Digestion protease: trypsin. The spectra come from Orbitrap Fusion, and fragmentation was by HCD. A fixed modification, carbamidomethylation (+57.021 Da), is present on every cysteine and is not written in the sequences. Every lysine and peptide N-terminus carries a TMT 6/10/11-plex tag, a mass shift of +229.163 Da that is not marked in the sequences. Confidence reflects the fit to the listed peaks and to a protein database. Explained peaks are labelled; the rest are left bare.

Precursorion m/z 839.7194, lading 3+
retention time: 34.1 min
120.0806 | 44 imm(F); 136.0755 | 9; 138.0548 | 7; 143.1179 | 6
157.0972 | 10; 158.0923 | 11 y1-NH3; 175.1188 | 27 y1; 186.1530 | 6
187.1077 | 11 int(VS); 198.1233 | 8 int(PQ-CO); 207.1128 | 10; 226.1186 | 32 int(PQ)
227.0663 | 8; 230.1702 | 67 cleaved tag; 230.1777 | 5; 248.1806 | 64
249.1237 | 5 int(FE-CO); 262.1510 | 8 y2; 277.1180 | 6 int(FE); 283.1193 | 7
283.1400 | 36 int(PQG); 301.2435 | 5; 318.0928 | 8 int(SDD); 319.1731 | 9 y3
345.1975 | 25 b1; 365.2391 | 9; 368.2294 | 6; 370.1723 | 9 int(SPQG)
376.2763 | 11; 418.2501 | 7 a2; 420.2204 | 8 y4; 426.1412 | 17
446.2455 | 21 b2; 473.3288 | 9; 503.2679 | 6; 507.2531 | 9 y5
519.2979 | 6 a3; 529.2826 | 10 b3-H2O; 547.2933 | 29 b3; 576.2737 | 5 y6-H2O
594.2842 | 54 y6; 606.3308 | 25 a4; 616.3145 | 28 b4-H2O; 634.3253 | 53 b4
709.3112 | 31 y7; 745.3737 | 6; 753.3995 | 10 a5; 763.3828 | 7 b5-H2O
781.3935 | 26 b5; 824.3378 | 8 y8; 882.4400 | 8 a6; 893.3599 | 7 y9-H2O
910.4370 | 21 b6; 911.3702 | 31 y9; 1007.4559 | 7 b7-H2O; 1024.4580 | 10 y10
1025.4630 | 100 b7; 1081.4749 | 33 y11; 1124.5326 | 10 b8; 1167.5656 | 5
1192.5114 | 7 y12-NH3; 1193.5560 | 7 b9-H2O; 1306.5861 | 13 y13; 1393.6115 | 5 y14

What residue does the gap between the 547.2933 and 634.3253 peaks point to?
Gap: 87.0320 | Match: serine (S) | Residue mass: 87.0320

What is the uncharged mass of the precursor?
Using (m/z − 1.00728) × 3, the mass is 2516.136 Da.

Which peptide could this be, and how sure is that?
DTTSFEDVSPQGISDDSSTGSR
Confidence: secure
Competing matches: none

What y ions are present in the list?
y1, y2, y3, y4, y5, y6, y7, y8, y9, y10, y11, y13 and y14.

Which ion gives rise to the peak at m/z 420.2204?
m/z 420.2204: y4, the last 4 residues (TGSR), charge 1+.